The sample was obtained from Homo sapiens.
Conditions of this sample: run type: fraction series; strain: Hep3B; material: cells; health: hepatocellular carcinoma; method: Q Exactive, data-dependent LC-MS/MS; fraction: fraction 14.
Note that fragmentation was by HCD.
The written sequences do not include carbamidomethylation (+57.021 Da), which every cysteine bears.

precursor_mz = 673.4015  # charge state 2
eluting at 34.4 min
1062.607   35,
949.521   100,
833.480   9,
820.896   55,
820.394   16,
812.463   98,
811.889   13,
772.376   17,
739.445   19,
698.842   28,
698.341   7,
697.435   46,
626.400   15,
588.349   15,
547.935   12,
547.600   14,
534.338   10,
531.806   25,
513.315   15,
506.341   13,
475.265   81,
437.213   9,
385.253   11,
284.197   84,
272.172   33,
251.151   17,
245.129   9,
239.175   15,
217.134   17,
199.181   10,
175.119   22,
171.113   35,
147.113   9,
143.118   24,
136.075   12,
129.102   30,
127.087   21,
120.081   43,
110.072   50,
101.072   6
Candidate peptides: {"GLLLHDAIQIPR": "high, 99%"}
Modified residues: none
Formula: C61H104N18O16
Theoretical neutral mass: 1344.7878 Da
Precursor mass error: +0.5 ppm
Matched intensity: 68%
Source protein: Utrophin (UTRN, P46939)
Observed mass: 1344.788 Da
Residues the ladder does not order: G1-L2
Fragment annotation: 101.072 is Q immonium; 110.072 is H immonium; 143.118 is a2; 171.113 is b2; 175.119 is y1; 251.151 is LH internal; 272.172 is y2; 284.197 is b3; 385.253 is y3; 437.213 is LHDA internal; 475.265 is y8^2; 506.341 is a5; 513.315 is y4; 531.806 is y9^2; 534.338 is b5; 588.349 is y10^2; 626.400 is y5; 697.435 is y6; 812.463 is y7; 949.521 is y8; 1062.607 is y9